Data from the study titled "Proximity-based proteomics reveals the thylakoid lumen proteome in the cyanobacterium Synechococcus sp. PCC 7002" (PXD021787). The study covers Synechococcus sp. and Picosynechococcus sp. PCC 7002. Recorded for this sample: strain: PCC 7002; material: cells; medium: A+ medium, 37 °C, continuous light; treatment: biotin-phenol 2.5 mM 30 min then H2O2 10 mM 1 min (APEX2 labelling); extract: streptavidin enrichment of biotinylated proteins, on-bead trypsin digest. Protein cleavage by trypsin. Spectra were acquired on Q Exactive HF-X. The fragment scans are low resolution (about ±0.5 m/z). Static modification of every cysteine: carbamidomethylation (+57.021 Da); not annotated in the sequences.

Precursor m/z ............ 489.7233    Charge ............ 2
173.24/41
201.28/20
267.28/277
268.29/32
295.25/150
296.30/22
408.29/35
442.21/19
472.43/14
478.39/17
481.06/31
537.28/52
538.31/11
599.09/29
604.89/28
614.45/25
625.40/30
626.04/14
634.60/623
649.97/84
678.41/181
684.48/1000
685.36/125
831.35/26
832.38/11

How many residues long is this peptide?
It has 7 residues.

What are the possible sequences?
FFFETCK (0.99)

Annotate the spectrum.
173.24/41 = ?
201.28/20 = ?
267.28/277 = a2
268.29/32 = ?
295.25/150 = b2
296.30/22 = ?
408.29/35 = y3
442.21/19 = b3
472.43/14 = ?
478.39/17 = ?
481.06/31 = ?
537.28/52 = y4
538.31/11 = y4 13C
599.09/29 = ?
604.89/28 = ?
614.45/25 = ?
625.40/30 = ?
626.04/14 = ?
634.60/623 = ?
649.97/84 = ?
678.41/181 = ?
684.48/1000 = y5
685.36/125 = y5 13C
831.35/26 = y6
832.38/11 = ?

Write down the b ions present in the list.
b2 and b3.